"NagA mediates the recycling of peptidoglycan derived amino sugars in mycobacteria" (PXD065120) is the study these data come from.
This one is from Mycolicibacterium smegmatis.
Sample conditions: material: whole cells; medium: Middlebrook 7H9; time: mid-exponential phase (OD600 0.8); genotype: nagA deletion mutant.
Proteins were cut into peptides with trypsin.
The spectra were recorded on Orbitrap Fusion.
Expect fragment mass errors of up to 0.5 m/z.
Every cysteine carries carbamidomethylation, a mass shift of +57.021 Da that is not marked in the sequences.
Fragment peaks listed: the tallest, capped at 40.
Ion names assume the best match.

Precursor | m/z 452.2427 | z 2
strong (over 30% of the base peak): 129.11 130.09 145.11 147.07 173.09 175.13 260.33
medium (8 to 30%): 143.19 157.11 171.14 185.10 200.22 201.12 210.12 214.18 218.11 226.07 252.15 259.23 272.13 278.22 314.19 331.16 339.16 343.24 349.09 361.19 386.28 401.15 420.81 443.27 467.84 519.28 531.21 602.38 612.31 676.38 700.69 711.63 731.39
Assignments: 147.07 y1 +K | 218.11 y2 +A | 331.16 y3 +I | 531.21 y5 +AE | 602.38 y6 +A | 731.39 y7 +E | 173.09 b2 +TA | 129.11 y1-18 | 201.12 y2-17 | 314.19 y3-17 | 145.11 a2
Sequence: TAEAAEIAK
Confidence in the match: 99%
Mods: none
Chemical formula: C38H66N10O15
Explained intensity: 42%
Backbone bonds with an ion: 6 of 8